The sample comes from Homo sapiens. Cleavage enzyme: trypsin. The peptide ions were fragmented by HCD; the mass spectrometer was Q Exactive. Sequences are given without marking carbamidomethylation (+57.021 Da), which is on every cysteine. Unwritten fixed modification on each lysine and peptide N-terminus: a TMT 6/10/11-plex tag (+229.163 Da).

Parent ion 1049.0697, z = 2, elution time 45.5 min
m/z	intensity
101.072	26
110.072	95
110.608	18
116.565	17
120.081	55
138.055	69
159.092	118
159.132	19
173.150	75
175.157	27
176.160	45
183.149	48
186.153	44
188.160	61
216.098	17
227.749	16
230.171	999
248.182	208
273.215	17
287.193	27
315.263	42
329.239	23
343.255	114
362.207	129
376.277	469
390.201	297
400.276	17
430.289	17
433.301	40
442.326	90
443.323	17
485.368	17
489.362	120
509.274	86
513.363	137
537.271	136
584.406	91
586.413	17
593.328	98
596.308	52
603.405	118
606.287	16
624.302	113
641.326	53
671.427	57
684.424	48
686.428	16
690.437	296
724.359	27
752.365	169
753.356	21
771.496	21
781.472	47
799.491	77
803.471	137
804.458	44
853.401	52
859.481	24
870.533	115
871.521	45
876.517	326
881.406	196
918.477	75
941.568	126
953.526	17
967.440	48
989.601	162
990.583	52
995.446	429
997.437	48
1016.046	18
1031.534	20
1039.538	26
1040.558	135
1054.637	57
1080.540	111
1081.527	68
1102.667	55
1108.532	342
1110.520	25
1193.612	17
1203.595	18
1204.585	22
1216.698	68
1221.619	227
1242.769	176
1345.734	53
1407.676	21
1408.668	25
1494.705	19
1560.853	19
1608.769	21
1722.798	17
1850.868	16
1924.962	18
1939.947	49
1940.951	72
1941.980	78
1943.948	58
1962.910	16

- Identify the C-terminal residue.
  K, lysine.

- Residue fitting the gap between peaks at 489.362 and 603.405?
  Measured gap 114.043 versus residue mass 114.043: a match to asparagine (N).

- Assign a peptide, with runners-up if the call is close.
  - CFSQENIIWSNLK | 99%

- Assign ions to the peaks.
  230.17 [intact tag], 376.28 [y(1)], 995.45 [b(6)], 1108.53 [b(7)], 876.52 [y(5)], 390.20 [b(1)], 690.44 [y(4)], 1221.62 [b(8)], 881.41 [b(5)], 752.37 [b(4)], 989.60 [y(6)], 537.27 [b(2)], 1040.56 [precursor-NH3^2], 362.21 [a(1)], 489.36 [y(2)], 159.09 [imm(W)], 603.41 [y(3)], 624.30 [b(3)], 1080.54 [a(7)], 509.27 [a(2)], 120.08 [imm(F)], 596.31 [a(3)], 101.07 [imm(Q)], 859.48 [y(5)-NH3], 1204.59 [b(8)-NH3], 1608.77 [b(11)], 1560.85 [y(11)], 1203.60 [b(8)-H2O], 216.10 [internal-SQ], 606.29 [b(3)-H2O]

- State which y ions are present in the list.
  y1, y2, y3, y4, y5, y6 and y11.

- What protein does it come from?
  Thrombospondin-4 (THBS4, P35443), residues 925 to 937.